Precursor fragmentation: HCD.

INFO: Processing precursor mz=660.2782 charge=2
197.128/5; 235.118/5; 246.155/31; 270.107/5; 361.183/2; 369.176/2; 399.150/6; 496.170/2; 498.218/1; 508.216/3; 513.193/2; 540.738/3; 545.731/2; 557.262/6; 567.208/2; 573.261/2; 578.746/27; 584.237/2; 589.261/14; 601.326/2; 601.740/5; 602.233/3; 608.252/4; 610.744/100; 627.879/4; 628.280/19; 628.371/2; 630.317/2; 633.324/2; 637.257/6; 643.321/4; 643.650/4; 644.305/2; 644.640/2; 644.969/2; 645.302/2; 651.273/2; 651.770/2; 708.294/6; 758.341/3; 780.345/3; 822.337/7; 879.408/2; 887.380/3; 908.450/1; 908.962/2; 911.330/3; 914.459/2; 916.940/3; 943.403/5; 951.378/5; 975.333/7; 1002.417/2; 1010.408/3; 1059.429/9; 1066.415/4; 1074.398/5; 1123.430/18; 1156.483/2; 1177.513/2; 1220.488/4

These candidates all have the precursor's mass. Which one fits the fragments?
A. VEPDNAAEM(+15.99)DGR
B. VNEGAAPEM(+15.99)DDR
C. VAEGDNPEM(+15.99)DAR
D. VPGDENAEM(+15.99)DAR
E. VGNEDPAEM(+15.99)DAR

Candidate D.

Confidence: 0.99
Fragment assignments:
- y11++, 610.744
- y2, 246.155
- y11-CH4SO++, 578.746
- prec-CH4SO++, 628.280
- y10, 1123.430
- y10-CH4SO, 1059.429
- y7, 822.337
- y5, 637.257
- int(PGDE), 399.150
- y6, 708.294
- b10, 1074.398
- int(PGD), 270.107
- y8, 951.378
- b2, 197.128
- y11-H2O++, 601.740
- y9, 1066.415
- y11, 1220.488
- y11-NH3++, 602.233
- y4, 508.216
- b10-CH4SO, 1010.408
- y7-CH4SO, 758.341
- y8-CH4SO, 887.380
- y11-CH4SO, 1156.483
- b4, 369.176
- int(PGDEN), 513.193
- prec-NH3++, 651.770
- y5-CH4SO, 573.261
- prec-H2O++, 651.273
- y3, 361.183
- b5, 498.218